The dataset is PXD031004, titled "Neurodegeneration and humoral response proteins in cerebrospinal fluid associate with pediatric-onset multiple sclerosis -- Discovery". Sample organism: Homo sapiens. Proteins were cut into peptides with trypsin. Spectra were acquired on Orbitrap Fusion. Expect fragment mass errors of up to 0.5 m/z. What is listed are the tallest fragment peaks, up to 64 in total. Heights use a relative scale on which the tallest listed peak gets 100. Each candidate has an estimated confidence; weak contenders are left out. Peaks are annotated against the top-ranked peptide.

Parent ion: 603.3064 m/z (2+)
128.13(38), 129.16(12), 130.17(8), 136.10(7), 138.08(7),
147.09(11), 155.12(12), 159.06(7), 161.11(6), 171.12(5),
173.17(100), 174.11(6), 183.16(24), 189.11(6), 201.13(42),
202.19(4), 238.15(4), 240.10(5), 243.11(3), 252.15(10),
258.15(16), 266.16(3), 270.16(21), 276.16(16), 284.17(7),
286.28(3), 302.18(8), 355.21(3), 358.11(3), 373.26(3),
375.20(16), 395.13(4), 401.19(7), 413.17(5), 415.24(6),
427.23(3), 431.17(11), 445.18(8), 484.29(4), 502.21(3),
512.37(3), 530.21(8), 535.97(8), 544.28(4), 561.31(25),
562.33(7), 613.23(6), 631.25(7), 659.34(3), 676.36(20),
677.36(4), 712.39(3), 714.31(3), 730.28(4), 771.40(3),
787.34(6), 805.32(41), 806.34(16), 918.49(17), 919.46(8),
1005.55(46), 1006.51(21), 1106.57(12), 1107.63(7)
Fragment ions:
147.09	y1
918.49	y9
1005.55	y10
201.13	b2
375.20	b4
302.18	y3-NH3
183.16	b2-H2O
270.16	b3-H2O
445.18	b5-NH3
173.17	a2
919.46	y9 M+1
1006.51	y10 M+1
Ranked matches:
1. EASSSKTVPDGK: 0.40
2. something else: 0.60